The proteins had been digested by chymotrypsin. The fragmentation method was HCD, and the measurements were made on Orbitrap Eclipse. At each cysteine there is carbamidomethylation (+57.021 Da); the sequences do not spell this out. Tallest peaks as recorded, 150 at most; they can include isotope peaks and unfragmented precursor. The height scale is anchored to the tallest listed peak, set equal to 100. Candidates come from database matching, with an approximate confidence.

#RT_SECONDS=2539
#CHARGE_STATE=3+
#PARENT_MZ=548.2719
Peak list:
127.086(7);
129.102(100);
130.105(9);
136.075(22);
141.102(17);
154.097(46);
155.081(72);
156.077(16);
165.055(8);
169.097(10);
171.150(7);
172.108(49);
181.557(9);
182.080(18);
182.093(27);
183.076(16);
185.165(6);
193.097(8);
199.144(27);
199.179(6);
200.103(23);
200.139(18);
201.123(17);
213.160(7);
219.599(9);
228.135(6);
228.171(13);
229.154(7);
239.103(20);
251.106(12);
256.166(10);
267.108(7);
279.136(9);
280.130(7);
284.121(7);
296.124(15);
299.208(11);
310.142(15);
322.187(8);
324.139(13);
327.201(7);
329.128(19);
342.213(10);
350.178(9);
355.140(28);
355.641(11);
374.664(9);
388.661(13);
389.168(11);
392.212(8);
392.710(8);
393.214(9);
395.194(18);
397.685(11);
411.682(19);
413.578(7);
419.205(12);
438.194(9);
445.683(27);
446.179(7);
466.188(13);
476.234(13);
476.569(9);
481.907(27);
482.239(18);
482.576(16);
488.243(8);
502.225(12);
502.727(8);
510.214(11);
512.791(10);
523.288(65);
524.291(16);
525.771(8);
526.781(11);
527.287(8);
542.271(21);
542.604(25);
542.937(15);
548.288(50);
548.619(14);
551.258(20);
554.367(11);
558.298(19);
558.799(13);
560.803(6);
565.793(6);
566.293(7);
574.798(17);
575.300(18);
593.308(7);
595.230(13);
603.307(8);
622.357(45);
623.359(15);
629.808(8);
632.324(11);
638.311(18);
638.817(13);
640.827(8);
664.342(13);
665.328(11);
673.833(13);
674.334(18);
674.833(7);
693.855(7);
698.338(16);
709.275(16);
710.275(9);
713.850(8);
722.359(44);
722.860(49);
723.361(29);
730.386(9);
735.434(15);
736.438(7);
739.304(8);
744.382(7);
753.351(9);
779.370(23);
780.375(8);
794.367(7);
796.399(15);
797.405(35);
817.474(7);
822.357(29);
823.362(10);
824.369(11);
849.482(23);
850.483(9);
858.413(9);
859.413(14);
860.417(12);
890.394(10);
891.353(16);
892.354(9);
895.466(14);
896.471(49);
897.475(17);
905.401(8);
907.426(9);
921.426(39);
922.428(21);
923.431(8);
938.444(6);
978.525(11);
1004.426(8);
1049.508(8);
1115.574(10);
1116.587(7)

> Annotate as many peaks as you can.
523.288 [y5], 722.860 [b14-NH3++], 172.108 [a2], 622.357 [y6], 722.359 [y13++], 723.361 [b14-NH3++ M+1], 445.683 [b8-H2O++], 481.907 [y13+++], 182.093 [b2-H2O], 542.604 [p-NH3+++], 849.482 [y8], 200.103 [b2], 136.075 [Imm-Y], 542.271 [p-H2O+++], 239.103 [y2], 329.128 [int(PAC)], 558.298 [y10++], 182.080 [y1], 482.239 [y13+++ M+1], 674.334 [y12++ M+1], 395.194 [y4], 638.311 [y11++], 524.291 [y5 M+1], 709.275 [int(PACHEN)], 183.076 [b2-NH3], 482.576 [y13+++ M+2], 891.353 [b8-NH3], 542.937 [p-NH3+++ M+1], 623.359 [y6 M+1], 735.434 [y7], 296.124 [y3], 388.661 [b7-H2O++], 466.188 [int(PACH)], 558.799 [y10++ M+1], 324.139 [b6-H2O++], 673.833 [y12++], 595.230 [int(PACHE)], 638.817 [y11++ M+1], 502.225 [b9-H2O++], 510.214 [b5-H2O], 978.525 [y9], 1115.574 [y10], 342.213 [int(KVGG)], 850.483 [y8 M+1], 350.178 [b4-H2O], 892.354 [b8-NH3 M+1], 710.275 [int(PACHEN) M+1], 1004.426 [b9-NH3], 713.850 [y13-NH3++], 502.727 [b9-H2O++ M+1], 1116.587 [y10 M+1], 736.438 [y7 M+1], 280.130 [b3-NH3], 327.201 [int(NLV)], 693.855 [b13-H2O++], 674.833 [y12++ M+2], 446.179 [b8-NH3++]

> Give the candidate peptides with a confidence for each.
1. QAPACHENLVKVGGY (confidence 0.99)